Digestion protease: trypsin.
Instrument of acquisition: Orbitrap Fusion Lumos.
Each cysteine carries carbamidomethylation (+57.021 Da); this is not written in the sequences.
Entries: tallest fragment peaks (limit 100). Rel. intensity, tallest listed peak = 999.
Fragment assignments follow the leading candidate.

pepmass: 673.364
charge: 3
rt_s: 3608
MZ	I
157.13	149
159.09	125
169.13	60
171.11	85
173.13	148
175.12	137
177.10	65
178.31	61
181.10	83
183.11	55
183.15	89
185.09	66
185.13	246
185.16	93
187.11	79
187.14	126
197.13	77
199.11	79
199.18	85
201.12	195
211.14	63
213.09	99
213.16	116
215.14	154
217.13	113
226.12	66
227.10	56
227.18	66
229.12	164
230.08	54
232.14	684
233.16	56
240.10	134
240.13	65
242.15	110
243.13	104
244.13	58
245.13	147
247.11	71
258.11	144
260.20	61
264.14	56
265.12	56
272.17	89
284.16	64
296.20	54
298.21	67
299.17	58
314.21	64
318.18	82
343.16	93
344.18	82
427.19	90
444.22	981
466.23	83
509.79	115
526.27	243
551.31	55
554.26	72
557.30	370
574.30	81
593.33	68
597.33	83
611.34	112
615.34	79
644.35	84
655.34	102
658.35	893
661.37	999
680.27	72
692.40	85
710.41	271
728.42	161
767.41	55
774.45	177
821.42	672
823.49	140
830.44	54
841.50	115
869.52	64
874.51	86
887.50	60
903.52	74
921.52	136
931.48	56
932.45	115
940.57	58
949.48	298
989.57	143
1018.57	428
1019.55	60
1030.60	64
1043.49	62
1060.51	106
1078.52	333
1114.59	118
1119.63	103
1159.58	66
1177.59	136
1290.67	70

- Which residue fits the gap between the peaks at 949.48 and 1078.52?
  It works out to 129.04, which fits glutamate (E) (residue mass 129.04).

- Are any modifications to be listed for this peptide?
  None to report.

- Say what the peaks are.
  175.12 → y1 +R
232.14 → y2 +G
444.22 → y4 +PD
557.30 → y5 +L
658.35 → y6 +T
821.42 → y7 +Y
949.48 → y8 +Q
1078.52 → y9 +E
1177.59 → y10 +V
1290.67 → y11 +L
574.30 → y15^3+
185.13 → b2 +LA
298.21 → b3 +L
728.42 → b7
841.50 → b8 +L
940.57 → b9 +V
427.19 → y4-17
931.48 → y8-18
932.45 → y8-17
466.23 → y8-18^2+
1060.51 → y9-18
1159.58 → y10-18
611.34 → b6-18
710.41 → b7-18
823.49 → b8-18
157.13 → a2
173.13 → internal TV-28
183.11 → internal TV-18
183.15 → internal LP-28
185.09 → internal PD-28
185.16 → internal VL-28
187.14 → internal TL-28
197.13 → internal TL-18
201.12 → internal TV
211.14 → internal LP
213.09 → internal PD
213.16 → internal VL
215.14 → internal TL
229.12 → internal VE
240.10 → internal EQ-18
243.13 → internal LE
247.11 → internal YT-18
258.11 → internal EQ
265.12 → internal YT
296.20 → internal TVL-18
314.21 → internal TVL
344.18 → internal LET

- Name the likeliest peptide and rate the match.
  LALETTVLVEQYTLPDGR
Confidence in the match: 0.99